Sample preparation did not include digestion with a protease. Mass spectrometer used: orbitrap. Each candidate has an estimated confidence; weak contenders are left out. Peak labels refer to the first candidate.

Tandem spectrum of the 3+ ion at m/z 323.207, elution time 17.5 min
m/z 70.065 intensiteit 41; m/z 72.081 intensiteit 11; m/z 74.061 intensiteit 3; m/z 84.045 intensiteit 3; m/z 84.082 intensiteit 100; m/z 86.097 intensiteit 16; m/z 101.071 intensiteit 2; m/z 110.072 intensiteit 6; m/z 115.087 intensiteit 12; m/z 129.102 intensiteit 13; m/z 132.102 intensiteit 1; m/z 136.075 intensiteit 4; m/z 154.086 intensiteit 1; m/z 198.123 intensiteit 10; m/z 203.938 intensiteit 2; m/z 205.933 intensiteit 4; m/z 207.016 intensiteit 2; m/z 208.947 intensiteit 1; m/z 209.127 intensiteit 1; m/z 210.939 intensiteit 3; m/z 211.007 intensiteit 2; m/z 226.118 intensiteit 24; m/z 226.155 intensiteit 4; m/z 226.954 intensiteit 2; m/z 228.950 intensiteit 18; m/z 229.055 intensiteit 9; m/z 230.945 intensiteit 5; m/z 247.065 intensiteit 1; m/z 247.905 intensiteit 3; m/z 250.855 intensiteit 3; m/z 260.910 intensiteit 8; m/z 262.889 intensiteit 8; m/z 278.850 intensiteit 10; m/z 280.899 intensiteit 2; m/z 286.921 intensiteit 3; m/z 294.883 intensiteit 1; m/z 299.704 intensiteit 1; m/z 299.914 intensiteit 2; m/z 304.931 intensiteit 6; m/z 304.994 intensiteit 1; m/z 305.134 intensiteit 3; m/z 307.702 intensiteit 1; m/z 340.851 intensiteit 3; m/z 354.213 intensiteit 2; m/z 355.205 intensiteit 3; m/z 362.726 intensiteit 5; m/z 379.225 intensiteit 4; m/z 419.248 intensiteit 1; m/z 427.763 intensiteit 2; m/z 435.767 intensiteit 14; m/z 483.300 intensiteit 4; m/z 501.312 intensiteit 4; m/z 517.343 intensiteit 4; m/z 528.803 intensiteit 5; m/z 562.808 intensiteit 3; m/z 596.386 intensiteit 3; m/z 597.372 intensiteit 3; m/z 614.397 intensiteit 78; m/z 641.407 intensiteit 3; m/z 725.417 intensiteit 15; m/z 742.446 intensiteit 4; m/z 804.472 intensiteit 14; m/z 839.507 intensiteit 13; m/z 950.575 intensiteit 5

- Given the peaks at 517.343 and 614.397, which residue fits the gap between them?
  The spacing comes out at 97.054. That corresponds to proline (P), residue mass 97.053.

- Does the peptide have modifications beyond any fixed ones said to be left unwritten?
  No modifications to list.

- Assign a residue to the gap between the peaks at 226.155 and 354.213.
  The peaks are 128.058 apart, matching glutamine (Q) with residue mass 128.059.

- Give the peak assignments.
  70.065: P immonium | 74.061: T immonium | 84.045: Q-NH3 immonium | 84.082: K-NH3 immonium | 86.097: L/I immonium | 101.071: Q immonium | 132.102: y1 | 209.127: b2-NH3 | 226.155: b2 | 307.702: y5 2+ | 354.213: b3 | 355.205: PTR internal | 362.726: y6-H2O 2+ | 483.300: PTRK internal | 517.343: y4 | 596.386: y5-H2O | 597.372: y5-NH3 | 614.397: y5 | 839.507: y7

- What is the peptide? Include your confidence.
  KPQPTRKL
Confidence in the match: 99%

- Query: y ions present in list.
  y1, y4, y5 and y7.